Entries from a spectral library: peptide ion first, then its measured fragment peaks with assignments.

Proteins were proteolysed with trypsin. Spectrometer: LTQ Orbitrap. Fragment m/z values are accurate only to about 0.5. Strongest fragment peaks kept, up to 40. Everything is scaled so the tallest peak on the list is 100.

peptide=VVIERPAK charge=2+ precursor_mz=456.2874
171.10; 12 = a2
198.92; 15 = b2
230.09; 3
242.90; 3
267.07; 3
314.97; 3
334.57; 4
347.17; 4
357.35; 74 = y6 2+
358.29; 4
406.88; 20 = y7 2+
423.13; 3 = b4-H2O
429.11; 10
434.74; 5
435.37; 7
438.54; 5
441.24; 5 = b4
444.52; 10
446.33; 6
447.64; 57 = p-H2O 2+
448.25; 21 = p-NH3 2+
471.34; 16 = y4
472.22; 5 = y4 isotope
484.33; 6
566.89; 5
582.31; 3 = y5-H2O
585.36; 4
597.32; 6 = b5
600.29; 28 = y5
601.34; 6 = y5 isotope
613.35; 5
684.39; 8
695.32; 5 = y6-H2O
696.33; 3
713.38; 100 = y6
714.36; 37 = y6 isotope
715.34; 8
765.24; 8
766.25; 4
783.39; 5
How sure: confident, 99%